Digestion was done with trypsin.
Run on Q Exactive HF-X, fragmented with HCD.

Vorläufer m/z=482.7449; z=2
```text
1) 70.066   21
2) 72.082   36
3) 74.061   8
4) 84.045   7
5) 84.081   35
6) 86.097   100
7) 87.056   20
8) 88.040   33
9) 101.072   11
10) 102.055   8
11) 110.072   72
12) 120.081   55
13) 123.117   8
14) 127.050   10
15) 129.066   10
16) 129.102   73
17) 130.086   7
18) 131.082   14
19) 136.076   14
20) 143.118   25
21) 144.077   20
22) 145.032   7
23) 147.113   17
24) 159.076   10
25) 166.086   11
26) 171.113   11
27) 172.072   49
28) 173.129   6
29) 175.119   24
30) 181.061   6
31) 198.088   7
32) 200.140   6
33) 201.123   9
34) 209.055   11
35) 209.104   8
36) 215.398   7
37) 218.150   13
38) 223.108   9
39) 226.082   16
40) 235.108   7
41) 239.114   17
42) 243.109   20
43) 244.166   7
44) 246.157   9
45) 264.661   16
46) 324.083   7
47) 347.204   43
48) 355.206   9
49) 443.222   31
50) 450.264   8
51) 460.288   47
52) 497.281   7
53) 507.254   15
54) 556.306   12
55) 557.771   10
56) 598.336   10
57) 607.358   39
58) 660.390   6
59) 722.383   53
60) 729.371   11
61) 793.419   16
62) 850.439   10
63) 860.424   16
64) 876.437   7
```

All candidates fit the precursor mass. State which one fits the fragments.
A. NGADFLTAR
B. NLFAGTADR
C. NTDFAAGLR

Candidate A.

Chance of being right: 99%
What each peak is:
* 175.119 = y1
* 246.157 = y2
* 347.204 = y3
* 460.288 = y4
* 607.358 = y5
* 722.383 = y6
* 793.419 = y7
* 850.439 = y8
* 172.072 = b2
* 243.109 = b3
* 226.082 = b3-NH3
* 87.056 = a1
* 144.077 = a2
* 101.072 = int(GA-CO)
* 129.066 = int(GA)
* 74.061 = T immonium
* 86.097 = L/I immonium
* 88.040 = D immonium
* 120.081 = F immonium